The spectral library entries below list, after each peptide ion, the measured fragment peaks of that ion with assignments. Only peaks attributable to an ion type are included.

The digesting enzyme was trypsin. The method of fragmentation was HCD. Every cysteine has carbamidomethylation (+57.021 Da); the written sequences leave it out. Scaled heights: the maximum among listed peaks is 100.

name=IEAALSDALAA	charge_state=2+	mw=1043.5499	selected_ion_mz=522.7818
Mass	relative abundance	label
161.0924	100	y2
215.1393	34	a2
243.1346	35	b2
314.1714	24	b3
357.2155	14	a4
385.2092	33	b4
498.2946	17	b5
700.3515	56	b7
753.3781	18	b8-H2O
771.3862	47	b8
END
Conf.: 99%

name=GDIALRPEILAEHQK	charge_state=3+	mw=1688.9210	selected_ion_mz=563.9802
Mass	relative abundance	label
101.0718	13	immonium Q
110.0717	35	immonium H
129.1027	23	y1-H2O
130.0864	10	y1-NH3
147.1128	25	y1
173.0553	13	b2
257.1615	10	y2-H2O
258.1441	14	a3
275.1725	10	y2
286.1400	18	b3
412.2275	14	y3
610.8397	10	y10++
612.3101	21	y5
667.3833	48	y11++
694.3853	13	y12-NH3++
702.9017	100	y12++
725.3952	14	y6
759.4429	21	y13++
965.5462	11	b9
1064.5756	9	y9
END
Conf.: 99%